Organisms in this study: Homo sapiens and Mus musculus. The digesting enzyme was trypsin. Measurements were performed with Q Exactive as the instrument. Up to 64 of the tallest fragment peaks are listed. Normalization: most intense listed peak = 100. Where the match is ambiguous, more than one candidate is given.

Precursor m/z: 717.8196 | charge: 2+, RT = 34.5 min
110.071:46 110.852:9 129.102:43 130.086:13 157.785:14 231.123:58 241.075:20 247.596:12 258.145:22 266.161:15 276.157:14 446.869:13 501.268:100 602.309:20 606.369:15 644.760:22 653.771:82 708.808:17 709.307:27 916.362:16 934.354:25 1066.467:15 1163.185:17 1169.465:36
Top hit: KHCDDSFTPQEK
Confidence: confident, 99%
Modifications: none
Calculated monoisotopic mass: 1433.6245 Da
Explained intensity: 79%
Stretches of unproven order: D4-F7, P9-Q10
Ion assignments:
110.071 imm H
129.102 y1-H2O
130.086 y1-NH3
241.075 HC internal
258.145 y2-H2O
266.161 b2
276.157 y2
501.268 y4
602.309 y5
644.760 b11²⁺
653.771 y11²⁺
708.808 prec-H2O²⁺
709.307 prec-NH3²⁺
916.362 b8-H2O
934.354 b8
1066.467 y9
1169.465 y10